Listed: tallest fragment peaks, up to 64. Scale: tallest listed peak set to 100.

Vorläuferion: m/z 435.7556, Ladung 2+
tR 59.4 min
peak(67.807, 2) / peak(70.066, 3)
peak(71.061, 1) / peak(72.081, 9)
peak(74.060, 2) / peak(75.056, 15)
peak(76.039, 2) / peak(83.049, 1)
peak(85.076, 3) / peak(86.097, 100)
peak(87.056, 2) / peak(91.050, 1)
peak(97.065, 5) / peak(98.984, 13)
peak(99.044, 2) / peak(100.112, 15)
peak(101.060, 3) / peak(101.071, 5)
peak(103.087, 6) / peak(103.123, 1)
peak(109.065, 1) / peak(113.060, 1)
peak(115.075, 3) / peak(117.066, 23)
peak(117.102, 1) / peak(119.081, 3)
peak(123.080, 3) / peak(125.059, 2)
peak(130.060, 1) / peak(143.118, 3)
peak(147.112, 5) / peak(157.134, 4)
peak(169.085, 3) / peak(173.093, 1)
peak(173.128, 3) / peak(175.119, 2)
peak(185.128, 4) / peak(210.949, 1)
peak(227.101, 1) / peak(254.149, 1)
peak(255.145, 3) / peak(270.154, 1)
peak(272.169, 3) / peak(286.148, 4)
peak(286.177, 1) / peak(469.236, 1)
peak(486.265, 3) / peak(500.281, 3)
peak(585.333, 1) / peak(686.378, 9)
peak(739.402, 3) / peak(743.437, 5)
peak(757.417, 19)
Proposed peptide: IATEALPR
ID confidence: 99%
Alternatives: none close
Elemental formula: C38H67N11O12
Calculated monoisotopic mass: 869.4971 Da
Error: -0.5 ppm
Share of listed intensity explained: 50%
Cleavages seen: 6 of 7
Source protein: MYND-type domain-containing protein (CHLRE_16g676000v5, A0A2K3CVE1)
Organism: Chlamydomonas reinhardtii
Neutral mass: 869.497 Da
Order taken from the database: E4-A5
Interpreted peaks:
m/z 86.097: Imm-L/I
m/z 757.417: y7
m/z 686.378: y6
m/z 185.128: b2
m/z 157.134: a2
m/z 486.265: b5
m/z 739.402: y7-H2O
m/z 272.169: y2
m/z 70.066: Imm-P
m/z 255.145: y2-NH3
m/z 175.119: y1
m/z 74.060: Imm-T
m/z 585.333: y5
m/z 286.177: b3
m/z 173.093: internal-AT

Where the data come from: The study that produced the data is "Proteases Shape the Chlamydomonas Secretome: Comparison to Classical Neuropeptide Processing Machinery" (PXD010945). The sample material stems from Chlamydomonas reinhardtii. The sample: material: soluble secretome of mating gametes; extract: SDS-PAGE gel slice, tryptic digest. The protein sample was treated with trypsin for digestion. Mass spectrometer used: Orbitrap Fusion.